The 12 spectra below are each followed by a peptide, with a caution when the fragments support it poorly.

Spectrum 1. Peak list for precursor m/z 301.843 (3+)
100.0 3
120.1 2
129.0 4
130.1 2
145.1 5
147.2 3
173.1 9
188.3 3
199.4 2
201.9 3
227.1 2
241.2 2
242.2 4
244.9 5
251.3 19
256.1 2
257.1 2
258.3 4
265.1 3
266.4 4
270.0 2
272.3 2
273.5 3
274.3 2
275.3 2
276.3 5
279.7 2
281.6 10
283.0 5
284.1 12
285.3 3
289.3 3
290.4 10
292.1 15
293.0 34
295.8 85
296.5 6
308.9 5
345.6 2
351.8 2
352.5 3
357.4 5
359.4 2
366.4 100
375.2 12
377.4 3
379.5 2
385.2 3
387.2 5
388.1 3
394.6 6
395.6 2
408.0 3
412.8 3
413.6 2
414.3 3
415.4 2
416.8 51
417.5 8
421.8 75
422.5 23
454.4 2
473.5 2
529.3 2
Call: ATDKIVEK [firm]
Explained intensity: 43%
Annotated peaks: 147.2 = y1, 173.1 = b2, 276.3 = y2, 295.8 = precursor-H2O 3+, 366.4 = y6 2+, 375.2 = y3, 416.8 = y7 2+, 529.3 = b5

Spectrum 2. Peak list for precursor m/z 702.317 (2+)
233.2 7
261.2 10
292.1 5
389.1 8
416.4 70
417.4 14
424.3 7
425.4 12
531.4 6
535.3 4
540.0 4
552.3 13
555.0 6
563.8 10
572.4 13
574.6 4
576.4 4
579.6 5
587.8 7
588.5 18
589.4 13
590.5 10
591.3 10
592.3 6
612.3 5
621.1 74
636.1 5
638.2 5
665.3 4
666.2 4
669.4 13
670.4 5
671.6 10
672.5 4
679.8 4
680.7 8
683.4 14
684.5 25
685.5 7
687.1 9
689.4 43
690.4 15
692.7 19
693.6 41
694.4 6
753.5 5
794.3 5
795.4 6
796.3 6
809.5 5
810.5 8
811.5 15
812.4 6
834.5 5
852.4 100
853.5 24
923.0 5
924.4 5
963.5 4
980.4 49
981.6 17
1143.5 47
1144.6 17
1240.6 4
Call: none found

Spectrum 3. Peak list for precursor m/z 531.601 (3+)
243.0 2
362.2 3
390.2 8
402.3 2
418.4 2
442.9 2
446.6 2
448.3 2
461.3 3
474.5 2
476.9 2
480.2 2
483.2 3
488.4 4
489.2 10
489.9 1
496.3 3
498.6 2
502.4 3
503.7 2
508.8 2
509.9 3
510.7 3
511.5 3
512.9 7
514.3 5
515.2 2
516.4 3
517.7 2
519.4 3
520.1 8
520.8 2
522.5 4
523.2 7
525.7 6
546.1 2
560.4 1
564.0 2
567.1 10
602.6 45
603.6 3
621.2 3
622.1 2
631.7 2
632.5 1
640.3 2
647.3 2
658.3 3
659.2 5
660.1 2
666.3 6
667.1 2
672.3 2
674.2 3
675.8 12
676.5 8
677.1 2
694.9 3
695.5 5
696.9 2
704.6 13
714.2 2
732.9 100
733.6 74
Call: GAGGFASELAFHPFGK [firm]
Explained intensity: 47%
Annotated peaks: 243.0 = b4, 390.2 = b5, 461.3 = b6, 489.2 = y14 3+, 567.1 = y10 2+, 602.6 = y11 2+, 675.8 = y12 2+, 704.6 = y13 2+, 732.9 = y14 2+

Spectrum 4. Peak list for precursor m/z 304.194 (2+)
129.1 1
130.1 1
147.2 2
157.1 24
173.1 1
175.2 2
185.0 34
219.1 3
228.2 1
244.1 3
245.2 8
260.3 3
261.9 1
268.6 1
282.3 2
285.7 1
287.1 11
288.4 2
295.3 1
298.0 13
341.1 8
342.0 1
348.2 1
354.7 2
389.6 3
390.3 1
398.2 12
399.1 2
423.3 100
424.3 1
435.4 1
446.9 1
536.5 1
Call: none found

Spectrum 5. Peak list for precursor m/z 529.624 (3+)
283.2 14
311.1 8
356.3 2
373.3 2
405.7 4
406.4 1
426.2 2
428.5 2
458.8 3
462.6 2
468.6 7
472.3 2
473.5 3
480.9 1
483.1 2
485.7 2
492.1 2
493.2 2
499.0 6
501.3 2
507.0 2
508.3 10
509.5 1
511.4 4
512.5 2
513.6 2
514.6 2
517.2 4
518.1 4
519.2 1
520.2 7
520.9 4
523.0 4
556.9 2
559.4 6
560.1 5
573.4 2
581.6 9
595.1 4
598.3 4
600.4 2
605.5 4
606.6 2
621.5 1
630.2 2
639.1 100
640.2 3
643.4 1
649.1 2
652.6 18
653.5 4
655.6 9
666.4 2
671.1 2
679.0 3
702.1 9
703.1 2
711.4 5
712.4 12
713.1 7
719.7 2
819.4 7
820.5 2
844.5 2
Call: YFDFVSLDKVVVR [good]
Explained intensity: 46%
Annotated peaks: 283.2 = a2, 311.1 = b2, 373.3 = y3, 426.2 = b3, 472.3 = y4, 508.3 = y9 2+, 581.6 = y10 2+, 600.4 = y5, 639.1 = y11 2+, 712.4 = y12 2+

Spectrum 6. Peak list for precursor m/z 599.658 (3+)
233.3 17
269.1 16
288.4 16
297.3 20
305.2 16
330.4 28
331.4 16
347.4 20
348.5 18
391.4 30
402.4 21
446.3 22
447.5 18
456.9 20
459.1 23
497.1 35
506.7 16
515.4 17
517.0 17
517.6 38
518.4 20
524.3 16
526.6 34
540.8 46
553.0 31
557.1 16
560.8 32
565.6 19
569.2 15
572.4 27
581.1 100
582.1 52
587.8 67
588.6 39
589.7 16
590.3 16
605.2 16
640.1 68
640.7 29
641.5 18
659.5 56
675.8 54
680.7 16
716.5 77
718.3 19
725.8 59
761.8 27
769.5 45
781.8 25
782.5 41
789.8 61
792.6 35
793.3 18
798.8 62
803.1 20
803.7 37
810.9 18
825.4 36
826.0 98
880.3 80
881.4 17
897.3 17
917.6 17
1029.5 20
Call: unassigned

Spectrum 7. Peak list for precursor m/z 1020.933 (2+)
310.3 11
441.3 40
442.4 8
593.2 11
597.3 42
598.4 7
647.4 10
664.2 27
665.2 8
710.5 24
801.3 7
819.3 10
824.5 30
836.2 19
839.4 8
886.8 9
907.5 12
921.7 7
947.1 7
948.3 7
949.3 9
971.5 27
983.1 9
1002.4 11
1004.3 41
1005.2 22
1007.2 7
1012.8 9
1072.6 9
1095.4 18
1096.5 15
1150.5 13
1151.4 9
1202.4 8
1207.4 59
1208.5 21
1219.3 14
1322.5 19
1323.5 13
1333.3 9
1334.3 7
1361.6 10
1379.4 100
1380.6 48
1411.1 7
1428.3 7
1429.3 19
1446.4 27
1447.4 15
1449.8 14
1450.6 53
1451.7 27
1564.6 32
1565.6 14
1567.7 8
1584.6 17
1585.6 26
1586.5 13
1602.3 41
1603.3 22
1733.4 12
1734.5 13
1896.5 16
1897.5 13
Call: no reliable match

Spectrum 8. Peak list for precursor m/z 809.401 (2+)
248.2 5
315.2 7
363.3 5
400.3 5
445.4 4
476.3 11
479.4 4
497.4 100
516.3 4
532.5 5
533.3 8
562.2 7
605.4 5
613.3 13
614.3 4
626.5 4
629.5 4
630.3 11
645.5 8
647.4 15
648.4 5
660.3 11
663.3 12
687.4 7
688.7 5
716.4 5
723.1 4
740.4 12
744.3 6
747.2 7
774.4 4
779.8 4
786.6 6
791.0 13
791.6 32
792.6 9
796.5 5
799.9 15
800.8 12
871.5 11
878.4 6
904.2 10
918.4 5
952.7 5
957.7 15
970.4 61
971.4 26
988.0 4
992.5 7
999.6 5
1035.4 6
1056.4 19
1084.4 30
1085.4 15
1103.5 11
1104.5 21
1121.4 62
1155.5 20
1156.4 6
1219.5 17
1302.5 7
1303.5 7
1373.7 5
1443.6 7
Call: no confident match

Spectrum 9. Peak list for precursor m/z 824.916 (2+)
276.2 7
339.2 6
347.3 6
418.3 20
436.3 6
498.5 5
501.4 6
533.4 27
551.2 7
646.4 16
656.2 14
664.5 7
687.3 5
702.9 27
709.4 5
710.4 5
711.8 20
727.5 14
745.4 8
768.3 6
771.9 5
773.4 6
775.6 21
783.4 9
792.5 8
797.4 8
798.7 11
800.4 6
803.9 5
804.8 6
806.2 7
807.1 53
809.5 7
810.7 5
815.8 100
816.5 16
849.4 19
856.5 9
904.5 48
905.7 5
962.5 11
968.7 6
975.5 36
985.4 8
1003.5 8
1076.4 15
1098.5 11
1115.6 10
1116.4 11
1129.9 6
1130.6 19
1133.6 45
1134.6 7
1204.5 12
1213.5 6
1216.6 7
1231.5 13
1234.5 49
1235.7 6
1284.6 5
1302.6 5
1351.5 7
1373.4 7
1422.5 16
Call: SPIFNQLGQLDSSSR [good]
Explained intensity: 28%
Annotated peaks: 418.3 = y4-H2O, 436.3 = y4, 551.2 = y5, 646.4 = y6-H2O, 687.3 = b6, 783.4 = b7-NH3, 792.5 = y7, 800.4 = b7, 815.8 = precursor-H2O 2+, 849.4 = y8, 962.5 = y9, 985.4 = b9, 1098.5 = b10, 1204.5 = y11, 1213.5 = b11, 1351.5 = y12

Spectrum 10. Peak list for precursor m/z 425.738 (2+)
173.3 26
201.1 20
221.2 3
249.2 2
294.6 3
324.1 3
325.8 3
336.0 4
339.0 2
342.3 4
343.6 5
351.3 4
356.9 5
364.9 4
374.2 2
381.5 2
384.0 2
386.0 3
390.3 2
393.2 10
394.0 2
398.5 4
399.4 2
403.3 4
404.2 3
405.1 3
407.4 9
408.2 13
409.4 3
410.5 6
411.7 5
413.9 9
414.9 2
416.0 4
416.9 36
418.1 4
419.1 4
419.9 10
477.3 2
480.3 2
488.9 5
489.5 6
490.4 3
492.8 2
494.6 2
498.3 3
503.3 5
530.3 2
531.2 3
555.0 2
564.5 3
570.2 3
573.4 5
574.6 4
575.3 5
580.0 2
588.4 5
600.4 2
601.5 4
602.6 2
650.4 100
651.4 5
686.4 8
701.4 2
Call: unidentified

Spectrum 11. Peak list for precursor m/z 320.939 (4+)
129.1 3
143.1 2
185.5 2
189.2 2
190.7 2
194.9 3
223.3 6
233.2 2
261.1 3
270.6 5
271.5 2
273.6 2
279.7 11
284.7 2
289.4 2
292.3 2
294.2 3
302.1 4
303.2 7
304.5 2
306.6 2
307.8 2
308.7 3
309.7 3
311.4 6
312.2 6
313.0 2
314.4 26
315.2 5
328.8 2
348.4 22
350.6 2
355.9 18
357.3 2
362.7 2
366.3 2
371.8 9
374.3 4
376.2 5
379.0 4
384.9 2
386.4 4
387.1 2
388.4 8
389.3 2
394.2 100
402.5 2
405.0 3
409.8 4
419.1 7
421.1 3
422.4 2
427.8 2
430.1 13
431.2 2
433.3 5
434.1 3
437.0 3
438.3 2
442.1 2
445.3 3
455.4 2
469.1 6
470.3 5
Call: TDKAGIIHAGIGK [fair]
Annotated peaks: 279.7 = b8 3+, 348.4 = y7 2+, 355.9 = y11 3+, 374.3 = y4, 394.2 = y12 3+

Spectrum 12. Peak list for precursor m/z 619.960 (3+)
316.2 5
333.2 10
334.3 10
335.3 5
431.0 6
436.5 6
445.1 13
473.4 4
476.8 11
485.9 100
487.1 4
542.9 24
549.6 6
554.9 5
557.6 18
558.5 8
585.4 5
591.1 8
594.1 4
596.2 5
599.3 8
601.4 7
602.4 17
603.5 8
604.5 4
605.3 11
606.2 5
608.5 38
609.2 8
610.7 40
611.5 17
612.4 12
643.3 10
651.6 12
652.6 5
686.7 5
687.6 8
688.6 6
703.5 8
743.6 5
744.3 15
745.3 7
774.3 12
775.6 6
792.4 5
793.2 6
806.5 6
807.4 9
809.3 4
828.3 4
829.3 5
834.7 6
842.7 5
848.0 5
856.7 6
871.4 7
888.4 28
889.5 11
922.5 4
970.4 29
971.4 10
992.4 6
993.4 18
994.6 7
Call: unidentified

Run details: The study's record names Bathymodiolus thermophilus and Bathymodiolus azoricus. Protein digestion was performed with trypsin. Fragment tolerance: 0.5 m/z.